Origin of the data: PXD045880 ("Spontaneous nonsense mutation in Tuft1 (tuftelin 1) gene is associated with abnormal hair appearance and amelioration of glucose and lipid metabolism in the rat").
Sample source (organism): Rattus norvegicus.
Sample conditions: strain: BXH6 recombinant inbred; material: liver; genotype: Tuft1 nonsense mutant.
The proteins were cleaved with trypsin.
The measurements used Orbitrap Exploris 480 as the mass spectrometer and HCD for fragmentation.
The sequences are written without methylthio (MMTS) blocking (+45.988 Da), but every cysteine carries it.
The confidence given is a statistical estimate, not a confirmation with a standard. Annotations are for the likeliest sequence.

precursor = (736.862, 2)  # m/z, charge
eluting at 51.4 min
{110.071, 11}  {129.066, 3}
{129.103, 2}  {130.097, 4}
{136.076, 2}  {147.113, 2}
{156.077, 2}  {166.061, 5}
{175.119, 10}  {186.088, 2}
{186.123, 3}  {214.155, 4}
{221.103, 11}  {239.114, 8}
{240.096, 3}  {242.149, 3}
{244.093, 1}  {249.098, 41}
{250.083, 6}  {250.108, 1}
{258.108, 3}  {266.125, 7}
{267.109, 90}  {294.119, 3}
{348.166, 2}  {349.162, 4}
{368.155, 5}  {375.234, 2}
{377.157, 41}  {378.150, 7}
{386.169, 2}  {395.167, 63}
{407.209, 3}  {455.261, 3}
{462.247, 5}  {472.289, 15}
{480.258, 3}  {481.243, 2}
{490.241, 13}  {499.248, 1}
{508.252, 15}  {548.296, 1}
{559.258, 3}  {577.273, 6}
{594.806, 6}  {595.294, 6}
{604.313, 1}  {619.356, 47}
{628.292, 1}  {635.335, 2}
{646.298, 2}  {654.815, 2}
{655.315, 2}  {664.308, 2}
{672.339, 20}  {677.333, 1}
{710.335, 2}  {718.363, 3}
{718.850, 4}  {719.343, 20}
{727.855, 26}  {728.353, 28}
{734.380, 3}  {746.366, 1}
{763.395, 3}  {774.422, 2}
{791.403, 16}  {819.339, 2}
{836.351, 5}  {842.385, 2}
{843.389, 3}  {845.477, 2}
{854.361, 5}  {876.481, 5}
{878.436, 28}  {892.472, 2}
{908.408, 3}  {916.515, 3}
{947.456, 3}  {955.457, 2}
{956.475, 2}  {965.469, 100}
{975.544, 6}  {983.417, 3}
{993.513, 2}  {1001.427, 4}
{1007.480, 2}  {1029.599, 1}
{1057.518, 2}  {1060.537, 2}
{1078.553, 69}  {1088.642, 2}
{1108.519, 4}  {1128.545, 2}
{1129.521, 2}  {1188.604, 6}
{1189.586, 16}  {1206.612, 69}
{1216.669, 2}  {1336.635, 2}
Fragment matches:
110.071 Imm-H
175.119 y1
214.155 QI-28 internal
239.114 a2
242.149 QI internal
249.098 b2-18
266.125 HQ internal
267.109 b2
375.234 y3
377.157 b3-18
395.167 b3
455.261 y4-17
472.289 y4
480.258 a4
490.241 b4-18
508.252 b4
577.273 b5-18
594.806 y11-18^2
619.356 y5
664.308 b6-18
672.339 y12^2
727.855 p-18^2
728.353 p-17^2
734.380 y6
791.403 y7
836.351 b8-18
854.361 b8
878.436 y8
947.456 y9-18
965.469 y9
983.417 b9-18
1001.427 b9
1060.537 y10-18
1078.553 y10
1188.604 y11-18
1189.586 y11-17
1206.612 y11
Match: EHQISSGDFPSLR
Assignment confidence: 99%
Elemental formula: C63H97N19O22 | Theoretical neutral mass: 1471.7056 Da | Bond coverage: 11 of 12 | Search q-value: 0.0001 | Precursor neutral mass: 1471.709 Da